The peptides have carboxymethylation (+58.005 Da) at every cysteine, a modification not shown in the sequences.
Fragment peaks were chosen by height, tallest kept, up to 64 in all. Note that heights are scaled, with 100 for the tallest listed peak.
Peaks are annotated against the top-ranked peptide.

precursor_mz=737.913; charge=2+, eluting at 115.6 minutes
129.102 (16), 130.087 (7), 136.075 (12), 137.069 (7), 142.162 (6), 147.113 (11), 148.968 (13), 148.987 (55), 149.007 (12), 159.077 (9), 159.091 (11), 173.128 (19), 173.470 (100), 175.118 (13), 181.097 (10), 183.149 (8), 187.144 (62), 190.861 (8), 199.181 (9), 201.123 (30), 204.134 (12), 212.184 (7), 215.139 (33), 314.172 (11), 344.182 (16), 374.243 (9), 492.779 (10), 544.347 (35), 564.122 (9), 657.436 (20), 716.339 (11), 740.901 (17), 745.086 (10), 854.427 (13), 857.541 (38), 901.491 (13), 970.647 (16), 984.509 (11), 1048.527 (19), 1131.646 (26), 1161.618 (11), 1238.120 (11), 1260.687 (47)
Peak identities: 147.113 (y1); 204.134 (y2); 374.243 (y4); 544.347 (y6); 657.436 (y7); 857.541 (y9); 1131.646 (y11); 1260.687 (y12); 215.139 (b2); 344.182 (b3); 129.102 (y1-H2O); 130.087 (y1-NH3); 187.144 (a2); 173.128 (internal IS-CO); 201.123 (internal IS)
Candidate: TIECISLIGLAVGK
P(correct): 0.99
Modifications: only the fixed ones; Molecular formula: C65H115N15O21S; Bond coverage: 8 of 13; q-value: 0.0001; Residues the ladder does not order: T1-I2, C4-I5, S6-L7, G9-L10, A11-V12

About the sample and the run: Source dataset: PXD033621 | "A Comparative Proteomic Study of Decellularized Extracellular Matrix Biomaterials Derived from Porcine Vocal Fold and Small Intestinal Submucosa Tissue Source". The sample was obtained from Sus scrofa. Recorded for this sample: material: vocal fold; treatment: native (not decellularized). Protein digestion was performed with trypsin. The spectra were recorded on Orbitrap Fusion.